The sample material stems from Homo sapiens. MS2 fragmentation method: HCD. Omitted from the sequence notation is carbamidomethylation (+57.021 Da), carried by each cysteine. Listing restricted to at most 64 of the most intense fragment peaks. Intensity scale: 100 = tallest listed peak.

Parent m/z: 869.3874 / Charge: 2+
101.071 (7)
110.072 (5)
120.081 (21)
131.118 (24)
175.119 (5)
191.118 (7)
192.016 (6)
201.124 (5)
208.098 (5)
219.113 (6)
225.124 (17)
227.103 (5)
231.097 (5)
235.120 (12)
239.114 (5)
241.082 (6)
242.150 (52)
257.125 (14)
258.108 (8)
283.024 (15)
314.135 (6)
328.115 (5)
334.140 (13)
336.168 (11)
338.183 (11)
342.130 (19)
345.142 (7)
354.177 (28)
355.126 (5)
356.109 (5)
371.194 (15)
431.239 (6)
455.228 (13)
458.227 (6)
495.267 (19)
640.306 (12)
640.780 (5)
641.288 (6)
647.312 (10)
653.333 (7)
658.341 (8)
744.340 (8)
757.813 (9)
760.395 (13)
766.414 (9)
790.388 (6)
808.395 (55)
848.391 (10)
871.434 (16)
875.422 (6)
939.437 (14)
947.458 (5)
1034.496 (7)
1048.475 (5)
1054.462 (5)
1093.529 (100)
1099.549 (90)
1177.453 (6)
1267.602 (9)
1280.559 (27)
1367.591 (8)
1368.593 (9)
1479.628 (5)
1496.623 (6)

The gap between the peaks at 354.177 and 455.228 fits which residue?
The interval measures 101.051 and matches threonine (T), residue mass 101.048.

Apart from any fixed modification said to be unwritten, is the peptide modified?
No, none.

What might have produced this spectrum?
LQESPEDMPAGQTPHT
Estimated confidence: highly likely

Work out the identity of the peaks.
101.071 is imm(Q), 110.072 is imm(H), 225.124 is b(2)-NH3, 239.114 is y(2)-H2O, 242.150 is b(2), 257.125 is y(2), 314.135 is int(ESP), 336.168 is y(3)-H2O, 342.130 is int(PED), 345.142 is int(QES), 354.177 is y(3), 371.194 is b(3), 455.228 is y(4), 458.227 is b(4), 640.306 is y(6), 640.780 is y(12)(2+), 790.388 is y(8)-H2O, 808.395 is y(8), 939.437 is y(9), 1054.462 is y(10), 1280.559 is y(12), 1367.591 is y(13), 1368.593 is y(13) M+1, 1496.623 is y(14)

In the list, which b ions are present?
b2, b3 and b4.